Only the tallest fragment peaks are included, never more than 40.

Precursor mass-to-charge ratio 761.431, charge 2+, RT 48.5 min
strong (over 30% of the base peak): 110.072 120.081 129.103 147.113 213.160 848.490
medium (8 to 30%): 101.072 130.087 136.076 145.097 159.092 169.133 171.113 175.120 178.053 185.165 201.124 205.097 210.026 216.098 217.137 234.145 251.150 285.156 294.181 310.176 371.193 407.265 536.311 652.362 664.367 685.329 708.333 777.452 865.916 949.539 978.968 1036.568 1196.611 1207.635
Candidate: LVLSQSELASALYK
Certainty: fairly high
Calculated mass: 1520.8450 Da | Explained intensity: 27% | Cleavages seen: 5 of 13 | Order not shown by the fragments: L1-V2, S4-L8, A9-L12
Interpreted peaks:
147.113	y1
310.176	y2
652.362	y6
1196.611	y11
213.160	b2
129.103	y1-H2O
130.087	y1-NH3
185.165	a2
101.072	imm. Q
136.076	imm. Y

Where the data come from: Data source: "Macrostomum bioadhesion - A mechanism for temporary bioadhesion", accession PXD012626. The sample derives from Macrostomum lignano. Sample details: strain: DV1; material: tail tissue; extract: deglycosylated. The proteins were cleaved with trypsin. The instrument was Q Exactive, and the fragmentation method was HCD.